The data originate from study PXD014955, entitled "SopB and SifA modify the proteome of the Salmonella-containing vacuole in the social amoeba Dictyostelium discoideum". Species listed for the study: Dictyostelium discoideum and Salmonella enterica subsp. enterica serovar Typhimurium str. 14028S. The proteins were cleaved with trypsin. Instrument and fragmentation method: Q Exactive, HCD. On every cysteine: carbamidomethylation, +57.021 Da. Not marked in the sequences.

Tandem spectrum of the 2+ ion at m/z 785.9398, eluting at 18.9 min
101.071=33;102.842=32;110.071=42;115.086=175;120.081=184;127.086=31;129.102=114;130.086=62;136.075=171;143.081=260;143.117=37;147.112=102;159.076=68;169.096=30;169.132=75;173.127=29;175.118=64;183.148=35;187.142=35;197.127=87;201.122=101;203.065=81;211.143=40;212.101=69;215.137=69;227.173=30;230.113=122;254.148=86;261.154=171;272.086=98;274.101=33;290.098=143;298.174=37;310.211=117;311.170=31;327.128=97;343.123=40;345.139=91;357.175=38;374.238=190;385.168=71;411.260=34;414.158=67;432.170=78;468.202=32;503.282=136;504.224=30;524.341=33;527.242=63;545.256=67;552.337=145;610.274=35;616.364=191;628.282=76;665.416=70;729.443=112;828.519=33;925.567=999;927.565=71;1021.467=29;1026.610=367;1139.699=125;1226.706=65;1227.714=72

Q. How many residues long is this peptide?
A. Its length is 16 residues.

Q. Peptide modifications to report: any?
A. No, none.

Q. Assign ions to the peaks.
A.
ion	m/z
y1 +K	147.11
y3 +GG	261.15
y4 +L	374.24
y5 +E	503.28
y6 +L	616.36
y7 +I	729.44
y8 +V	828.52
y9 +P	925.57
y10 +T	1026.61
y11 +L	1139.70
b2 +AA	143.08
b3 +S	230.11
b4 +D	345.14
b5 +S	432.17
b6 +L	545.26
y1-H2O	129.10
y1-NH3	130.09
b3-H2O	212.10
b4-H2O	327.13
b5-H2O	414.16
b6-H2O	527.24
b7-H2O	628.28
a2	115.09
int. AS	159.08
int. PV-CO	169.13
int. SL-CO	173.13
int. LT-CO	187.14
int. PV	197.13
int. SL	201.12
int. SD	203.07
int. LT	215.14
int. IL	227.17
int. SDS-H2O	272.09
int. ASD	274.10
int. SDS	290.10
int. TPV	298.17
int. PVI	310.21
int. ELGG	357.18
int. LTPV	411.26
int. PVILE	552.34
int. PVILEL	665.42

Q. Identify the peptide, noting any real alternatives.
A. AASDSLTPVILELGGK
Conf.: 0.99

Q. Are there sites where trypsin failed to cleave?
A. No site was missed.

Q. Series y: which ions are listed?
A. y1, y3, y4, y5, y6, y7, y8, y9, y10 and y11.